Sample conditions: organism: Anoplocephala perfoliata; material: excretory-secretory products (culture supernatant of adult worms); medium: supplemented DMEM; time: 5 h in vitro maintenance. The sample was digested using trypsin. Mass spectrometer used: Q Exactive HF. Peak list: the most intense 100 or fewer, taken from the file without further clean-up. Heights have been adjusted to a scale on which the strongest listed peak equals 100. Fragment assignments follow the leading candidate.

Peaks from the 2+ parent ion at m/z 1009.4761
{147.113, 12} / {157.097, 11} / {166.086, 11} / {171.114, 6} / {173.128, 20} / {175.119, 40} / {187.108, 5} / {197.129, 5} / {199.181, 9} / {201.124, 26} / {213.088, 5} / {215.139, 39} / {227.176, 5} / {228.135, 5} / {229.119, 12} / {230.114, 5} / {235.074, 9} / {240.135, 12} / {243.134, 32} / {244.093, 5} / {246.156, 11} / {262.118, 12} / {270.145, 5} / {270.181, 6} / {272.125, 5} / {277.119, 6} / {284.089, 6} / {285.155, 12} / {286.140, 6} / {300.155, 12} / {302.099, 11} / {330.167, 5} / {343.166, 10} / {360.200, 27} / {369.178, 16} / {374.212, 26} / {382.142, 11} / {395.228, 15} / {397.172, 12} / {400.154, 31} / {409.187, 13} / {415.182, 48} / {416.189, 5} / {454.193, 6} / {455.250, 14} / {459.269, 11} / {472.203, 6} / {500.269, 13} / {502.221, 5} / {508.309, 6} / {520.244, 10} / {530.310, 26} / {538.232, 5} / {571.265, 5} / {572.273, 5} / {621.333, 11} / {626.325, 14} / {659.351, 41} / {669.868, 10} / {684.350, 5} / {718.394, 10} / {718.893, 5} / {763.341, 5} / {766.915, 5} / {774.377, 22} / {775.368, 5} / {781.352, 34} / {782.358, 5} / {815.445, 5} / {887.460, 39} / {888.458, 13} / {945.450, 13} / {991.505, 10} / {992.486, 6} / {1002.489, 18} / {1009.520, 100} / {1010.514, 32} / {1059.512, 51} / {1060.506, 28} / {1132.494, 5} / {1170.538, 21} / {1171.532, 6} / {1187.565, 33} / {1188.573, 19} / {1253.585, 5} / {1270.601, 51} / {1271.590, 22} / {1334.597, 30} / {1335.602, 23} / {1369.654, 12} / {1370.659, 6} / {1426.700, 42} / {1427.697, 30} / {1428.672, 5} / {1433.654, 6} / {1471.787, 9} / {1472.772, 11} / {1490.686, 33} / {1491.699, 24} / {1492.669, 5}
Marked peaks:
y1	175.12
y2	246.16
y3	360.20
y4	459.27
y5	530.31
y6	659.35
y7	774.38
y8	887.46
y9	1002.49
y10	1059.51
y11	1187.57
y12	1334.60
y13	1433.65
y14	1490.69
b2	243.13
b3	300.16
b4	415.18
b7	684.35
y11-NH3	1170.54
y12-CH4SO	1270.60
y14-CH4SO	1426.70
b4-H2O	397.17
a2	215.14
int GV	157.10
int LG	171.11
int DL-CO	201.12
int DL	229.12
int LGV	270.18
int EGD-H2O	284.09
int AVN	285.16
int GDL	286.14
int EGD	302.10
b4 M+1	416.19
y8 M+1	888.46
y10 M+1	1060.51
y11-NH3 M+1	1171.53
y11 M+1	1188.57
y12 M+1	1335.60
y14-CH4SO M+1	1427.70
y14 M+1	1491.70
Suggested sequence: LEGDLGVM(+15.99)QGDLDEAVNAR (prob. 99%)
Modified residues: oxidation on M8
Elemental formula: C82H136N24O33S
Backbone bonds with an ion: 17 of 18
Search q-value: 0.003
Observed mass: 2016.938 Da
Order taken from the database: L1-E2